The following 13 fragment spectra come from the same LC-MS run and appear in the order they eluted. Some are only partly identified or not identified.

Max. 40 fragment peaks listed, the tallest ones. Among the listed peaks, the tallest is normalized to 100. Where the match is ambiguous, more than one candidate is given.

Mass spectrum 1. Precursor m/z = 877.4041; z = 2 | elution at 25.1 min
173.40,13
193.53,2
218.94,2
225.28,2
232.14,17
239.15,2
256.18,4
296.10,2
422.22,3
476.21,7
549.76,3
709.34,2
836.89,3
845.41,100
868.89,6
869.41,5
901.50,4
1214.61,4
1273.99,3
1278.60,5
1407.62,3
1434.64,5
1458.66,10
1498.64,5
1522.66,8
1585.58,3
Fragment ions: 232.14 y2, 476.21 y4, 1498.64 y13, 256.18 b2, 1278.60 b11, 1407.62 b12, 1522.66 b13, 1434.64 y13-CH4SO, 239.15 b2-NH3, 1458.66 b13-CH4SO, 845.41 precursor-CH4SO 2+, 868.89 precursor-NH3 2+
Sequence: VRPVAC[Carbamidomethyl]FVM[Oxidation]SDEN[Deamidated]GR (likely, 80%)
Precursor neutral mass: 1752.794 Da

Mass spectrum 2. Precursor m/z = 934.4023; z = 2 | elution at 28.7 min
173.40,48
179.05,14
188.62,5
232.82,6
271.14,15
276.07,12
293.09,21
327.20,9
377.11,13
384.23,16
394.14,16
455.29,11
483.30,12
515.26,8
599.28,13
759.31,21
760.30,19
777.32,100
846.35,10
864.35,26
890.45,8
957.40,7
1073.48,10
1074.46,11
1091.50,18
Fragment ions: 179.05 y1, 293.09 y2, 394.14 y3, 777.32 y8, 864.35 y9, 327.20 b3, 384.23 b4, 483.30 b5, 1091.50 b10, 276.07 y2-NH3, 377.11 y3-NH3, 759.31 y8-H2O, 760.30 y8-NH3, 846.35 y9-H2O, 1073.48 b10-H2O, 1074.46 b10-NH3, 271.14 internal VNG
Sequence: LVNGVMTC[Carbamidomethyl]ESPGTGATNC[Carbamidomethyl] (very likely, 90%)
Monoisotopic mass: 1866.7910 Da | Bonds covered: 8 of 17 | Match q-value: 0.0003 | Organism: Ferrimicrobium acidiphilum | Precursor neutral mass: 1866.790 Da

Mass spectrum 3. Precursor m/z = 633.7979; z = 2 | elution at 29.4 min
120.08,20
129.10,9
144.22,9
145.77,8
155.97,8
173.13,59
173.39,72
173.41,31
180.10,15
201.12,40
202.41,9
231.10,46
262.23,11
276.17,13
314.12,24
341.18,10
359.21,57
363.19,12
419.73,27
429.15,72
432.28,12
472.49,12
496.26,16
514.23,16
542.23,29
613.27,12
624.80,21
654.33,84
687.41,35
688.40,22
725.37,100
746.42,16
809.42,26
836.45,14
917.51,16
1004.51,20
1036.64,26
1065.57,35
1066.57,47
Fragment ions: 359.21 y3, 496.26 y4, 654.33 y6, 725.37 y7, 363.19 y7 2+, 419.73 y8 2+, 1066.57 y10, 314.12 b3, 429.15 b4, 542.23 b5, 613.27 b6, 514.23 a5, 624.80 precursor-H2O 2+
Sequence: C[Pyro-carbamidomethyl]GLDLAGTHPSR (likely, 75%)
Precursor neutral mass: 1265.581 Da

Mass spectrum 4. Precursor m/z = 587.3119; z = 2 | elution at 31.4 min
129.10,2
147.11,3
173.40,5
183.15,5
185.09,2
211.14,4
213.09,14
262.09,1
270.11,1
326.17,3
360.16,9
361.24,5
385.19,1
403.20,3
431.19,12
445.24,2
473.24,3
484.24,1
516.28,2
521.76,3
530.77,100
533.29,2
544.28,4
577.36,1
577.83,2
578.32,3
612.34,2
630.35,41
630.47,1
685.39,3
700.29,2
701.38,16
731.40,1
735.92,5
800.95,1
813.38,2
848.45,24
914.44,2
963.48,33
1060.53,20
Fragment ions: 147.11 y1, 361.24 y3, 533.29 y5, 630.35 y6, 701.38 y7, 848.45 y8, 963.48 y9, 1060.53 y10, 530.77 y10 2+, 211.14 b2, 326.17 b3, 473.24 b4, 544.28 b5, 813.38 b8, 914.44 b9, 129.10 y1-H2O, 612.34 y6-H2O, 521.76 y10-H2O 2+, 183.15 a2, 445.24 a4, 516.28 a5, 185.09 internal PD-CO, 213.09 internal PD, 270.11 internal PGD, 360.16 internal PDF, 431.19 internal PDFA
Sequence: IPDFAPGDTLK (near certain, 99%)
Monoisotopic mass: 1172.6077 Da | Bonds covered: 9 of 10 | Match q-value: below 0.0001 | Organism: Ferrimicrobium acidiphilum | Precursor neutral mass: 1172.609 Da

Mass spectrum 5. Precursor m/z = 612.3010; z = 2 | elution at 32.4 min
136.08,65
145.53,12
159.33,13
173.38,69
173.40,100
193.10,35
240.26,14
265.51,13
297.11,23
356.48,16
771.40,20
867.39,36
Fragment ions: 297.11 y2, 867.39 y8, 771.40 b8, 136.08 imm. Y
Sequence: LVGSPPGYVGYD (very likely, 85%)
Monoisotopic mass: 1222.5870 Da | Bonds covered: 3 of 11 | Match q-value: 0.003 | Organism: Ferrimicrobium acidiphilum | Precursor neutral mass: 1222.587 Da

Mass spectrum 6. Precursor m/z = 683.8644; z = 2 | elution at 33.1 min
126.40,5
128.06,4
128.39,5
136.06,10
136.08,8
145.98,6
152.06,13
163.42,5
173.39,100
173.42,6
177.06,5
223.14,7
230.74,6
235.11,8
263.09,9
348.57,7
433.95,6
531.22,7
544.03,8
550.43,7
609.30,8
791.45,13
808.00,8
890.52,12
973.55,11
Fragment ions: 263.09 y2, 791.45 b8, 890.52 b9, 973.55 b10-H2O
Sequence: IGHLVDGVVTIDE (very likely, 85%)
Monoisotopic mass: 1365.7140 Da | Bonds covered: 3 of 12 | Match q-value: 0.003 | Organism: Ferrimicrobium acidiphilum | Precursor neutral mass: 1365.714 Da

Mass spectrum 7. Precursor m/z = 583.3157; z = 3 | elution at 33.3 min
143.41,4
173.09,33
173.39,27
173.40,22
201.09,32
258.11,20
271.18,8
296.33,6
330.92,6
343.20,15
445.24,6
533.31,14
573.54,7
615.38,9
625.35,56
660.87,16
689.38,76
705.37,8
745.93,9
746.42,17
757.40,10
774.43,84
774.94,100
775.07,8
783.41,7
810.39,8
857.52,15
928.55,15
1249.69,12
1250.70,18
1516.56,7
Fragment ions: 615.38 y5, 857.52 y7, 928.55 y8, 533.31 y9 2+, 1249.69 y11, 625.35 y11 2+, 660.87 y12 2+, 689.38 y13 2+, 745.93 y14 2+, 774.43 y15 2+, 201.09 b2, 258.11 b3, 271.18 y2-NH3, 173.09 a2, 774.94 y15 2+ 13C, 1250.70 y11 13C
Sequence: AEGLGAPSHALEEVVLR (near certain, 99%)
Monoisotopic mass: 1746.9264 Da | Bonds covered: 9 of 16 | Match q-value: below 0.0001 | Organism: Ferrimicrobium acidiphilum | Precursor neutral mass: 1746.925 Da

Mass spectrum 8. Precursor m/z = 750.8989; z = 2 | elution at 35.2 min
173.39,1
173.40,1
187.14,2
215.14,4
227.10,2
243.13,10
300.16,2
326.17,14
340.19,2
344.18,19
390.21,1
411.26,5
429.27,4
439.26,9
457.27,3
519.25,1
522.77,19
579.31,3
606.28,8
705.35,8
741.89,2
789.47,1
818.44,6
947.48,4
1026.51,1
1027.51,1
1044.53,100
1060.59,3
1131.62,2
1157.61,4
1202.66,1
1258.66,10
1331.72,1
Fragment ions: 390.21 y3, 519.25 y4, 606.28 y5, 705.35 y6, 818.44 y7, 947.48 y8, 1044.53 y9, 522.77 y9 2+, 1157.61 y10, 579.31 y10 2+, 1258.66 y11, 243.13 b2, 344.18 b3, 457.27 b4, 1027.51 y9-NH3, 326.17 b3-H2O, 439.26 b4-H2O, 215.14 a2, 429.27 a4, 741.89 precursor-H2O 2+, 227.10 internal PE, 340.19 internal LPE
Sequence: LQ[Deamidated]TLPELVSENTR (near certain, 98%)
Monoisotopic mass: 1499.7831 Da | Bonds covered: 9 of 12 | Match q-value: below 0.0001 | Organism: Ferrimicrobium acidiphilum | Precursor neutral mass: 1499.783 Da

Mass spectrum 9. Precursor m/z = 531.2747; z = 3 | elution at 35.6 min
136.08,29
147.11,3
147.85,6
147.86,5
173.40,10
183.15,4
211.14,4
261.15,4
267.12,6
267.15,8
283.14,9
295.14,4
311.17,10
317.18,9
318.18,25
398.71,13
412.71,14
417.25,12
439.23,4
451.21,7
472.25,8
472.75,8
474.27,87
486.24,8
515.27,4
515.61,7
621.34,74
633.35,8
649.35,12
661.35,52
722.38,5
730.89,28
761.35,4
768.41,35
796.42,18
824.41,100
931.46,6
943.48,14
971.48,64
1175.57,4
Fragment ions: 147.11 y1, 261.15 y2, 318.18 y3, 417.25 y4, 474.27 y5, 621.34 y6, 311.17 y6 2+, 768.41 y7, 931.46 y8, 649.35 y11 2+, 730.89 y12 2+, 451.21 b3, 661.35 b5, 824.41 b6, 412.71 b6 2+, 971.48 b7, 486.24 b7 2+, 1175.57 b9, 722.38 y12-NH3 2+, 267.12 a2, 633.35 a5, 796.42 a6, 943.48 a7, 183.15 internal PL-CO, 211.14 internal PL, 267.15 internal FF-CO, 295.14 internal FF, 136.08 imm. Y
Sequence: MYRPLYFFGVGNK (near certain, 99%)
Monoisotopic mass: 1590.8017 Da | Bonds covered: 11 of 12 | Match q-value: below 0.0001 | Organism: Ferrimicrobium acidiphilum | Precursor neutral mass: 1590.802 Da

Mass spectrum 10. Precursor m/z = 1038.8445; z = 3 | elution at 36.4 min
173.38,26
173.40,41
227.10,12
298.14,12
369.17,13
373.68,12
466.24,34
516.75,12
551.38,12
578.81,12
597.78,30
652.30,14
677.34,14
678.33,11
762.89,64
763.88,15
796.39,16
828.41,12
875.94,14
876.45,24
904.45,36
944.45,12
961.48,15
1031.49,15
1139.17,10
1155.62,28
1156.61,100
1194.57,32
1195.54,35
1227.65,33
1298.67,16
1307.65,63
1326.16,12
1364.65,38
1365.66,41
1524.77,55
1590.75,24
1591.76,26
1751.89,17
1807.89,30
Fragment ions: 1156.61 y10, 578.81 y10 2+, 1227.65 y11, 1298.67 y12, 1524.77 y14, 762.89 y14 2+, 875.94 y16 2+, 1807.89 y17, 904.45 y17 2+, 466.24 b5, 677.34 b7, 1031.49 b10, 1194.57 b11, 597.78 b11 2+, 1307.65 b12, 1364.65 b13, 1590.75 b15, 944.45 b18 2+, 1365.66 y25-H2O 2+, 227.10 internal PE, 298.14 internal PEA, 876.45 y16 2+ 13C, 1591.76 b15 13C
Sequence: THGAVPNPEQYIGPEPEAAPLEQ[Deamidated]QGLGWK (toss-up, 45%) or THGAVPNPEQYIGPEPEAAPLEQQ[Deamidated]GLGWK (toss-up, 40%)
Localization is not certain.
Organism: Ferrimicrobium acidiphilum | Precursor neutral mass: 3113.512 Da

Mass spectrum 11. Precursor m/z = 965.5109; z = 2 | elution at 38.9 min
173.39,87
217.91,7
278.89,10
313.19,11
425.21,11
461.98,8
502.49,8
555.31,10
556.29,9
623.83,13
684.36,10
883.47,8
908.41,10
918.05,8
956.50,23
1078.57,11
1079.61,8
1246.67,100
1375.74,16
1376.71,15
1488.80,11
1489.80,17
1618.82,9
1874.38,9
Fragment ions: 1078.57 y10, 1246.67 y12, 623.83 y12 2+, 1488.80 y14, 313.19 b3, 555.31 b5, 684.36 b6, 425.21 b4-NH3, 956.50 precursor-H2O 2+, 1489.80 y14 13C
Sequence: QALELEPAN[Deamidated]EVAGYLLAK (likely, 75%)
Precursor neutral mass: 1929.007 Da

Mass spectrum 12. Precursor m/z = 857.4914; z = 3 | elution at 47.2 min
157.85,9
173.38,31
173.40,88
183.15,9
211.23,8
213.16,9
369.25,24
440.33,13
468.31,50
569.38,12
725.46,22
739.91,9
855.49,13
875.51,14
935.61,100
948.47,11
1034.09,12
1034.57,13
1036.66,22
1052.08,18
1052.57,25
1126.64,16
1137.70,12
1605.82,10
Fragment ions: 569.38 y5, 725.46 y7, 935.61 y9, 1036.66 y10, 1137.70 y11, 1052.08 y20 2+, 213.16 b2, 369.25 b4, 468.31 b5, 875.51 b8, 440.33 a5
Sequence: VIVGVPYFPSSSSITTPLGVAPILR (very likely, 90%)
Monoisotopic mass: 2569.4520 Da | Bonds covered: 9 of 24 | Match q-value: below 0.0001 | Organism: Ferrimicrobium acidiphilum | Precursor neutral mass: 2569.452 Da

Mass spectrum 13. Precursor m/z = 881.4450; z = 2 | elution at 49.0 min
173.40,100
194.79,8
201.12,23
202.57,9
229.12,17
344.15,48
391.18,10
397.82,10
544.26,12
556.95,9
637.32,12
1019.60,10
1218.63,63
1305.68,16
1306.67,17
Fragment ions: 391.18 y3, 637.32 y5, 1218.63 y10, 1305.68 y11, 229.12 b2, 344.15 b3, 544.26 b5, 201.12 a2, 1306.67 y11 13C
Sequence: DLDLSPLEEIFVDEK (very likely, 90%)
Monoisotopic mass: 1760.8720 Da | Bonds covered: 6 of 14 | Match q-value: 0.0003 | Organism: Ferrimicrobium acidiphilum | Precursor neutral mass: 1760.875 Da

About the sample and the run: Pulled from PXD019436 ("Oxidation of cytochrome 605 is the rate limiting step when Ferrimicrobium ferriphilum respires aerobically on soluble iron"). The sample was sourced from Ferrimicrobium acidiphilum DSM 19497. Conditions of this sample: run type: fraction series; strain: DSM 19497; material: cells; fraction: basic reverse phase fraction 08. Proteins were proteolysed with trypsin. Spectra were acquired by HCD fragmentation; the instrument was Orbitrap Fusion.